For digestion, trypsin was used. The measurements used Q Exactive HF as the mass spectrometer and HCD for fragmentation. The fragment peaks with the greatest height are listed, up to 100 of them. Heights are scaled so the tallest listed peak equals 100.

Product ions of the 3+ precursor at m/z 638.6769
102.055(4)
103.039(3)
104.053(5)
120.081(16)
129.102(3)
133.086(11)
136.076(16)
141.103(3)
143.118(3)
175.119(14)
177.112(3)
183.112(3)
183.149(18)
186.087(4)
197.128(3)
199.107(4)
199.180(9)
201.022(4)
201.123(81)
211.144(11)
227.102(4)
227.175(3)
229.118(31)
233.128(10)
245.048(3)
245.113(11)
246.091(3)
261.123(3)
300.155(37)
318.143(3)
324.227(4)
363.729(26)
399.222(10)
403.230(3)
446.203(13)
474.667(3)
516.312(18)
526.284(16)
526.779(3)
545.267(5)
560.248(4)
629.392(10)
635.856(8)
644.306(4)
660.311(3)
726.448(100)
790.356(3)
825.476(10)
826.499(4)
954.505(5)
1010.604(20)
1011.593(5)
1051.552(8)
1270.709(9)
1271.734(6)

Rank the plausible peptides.
DIAVMNPYGQVPILVER
ID confidence: 99%
Lower-ranked matches: none

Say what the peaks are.
102.055 -> immonium E; 104.053 -> immonium M; 136.076 -> immonium Y; 175.119 -> y1; 183.149 -> internal PI-CO; 186.087 -> internal GQ; 197.128 -> internal VP; 199.180 -> internal IL-CO; 201.123 -> a2; 211.144 -> internal PI; 227.175 -> internal IL; 229.118 -> b2; 233.128 -> internal PY-CO; 246.091 -> internal MN; 261.123 -> internal PY; 300.155 -> b3; 318.143 -> internal PYG; 324.227 -> internal PIL; 363.729 -> y6++; 399.222 -> b4; 403.230 -> y3; 446.203 -> internal PYGQ; 516.312 -> y4; 545.267 -> internal PYGQV; 629.392 -> y5; 635.856 -> y11++; 644.306 -> b6; 726.448 -> y6; 1010.604 -> y9; 1270.709 -> y11

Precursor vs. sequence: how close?
Error +0.4 ppm vs. calculated m/z 638.6766.

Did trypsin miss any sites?
None were missed.

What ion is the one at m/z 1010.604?
Assignment for m/z 1010.604: y9, i.e. the last 9 residues (GQVPILVER), charge 1+.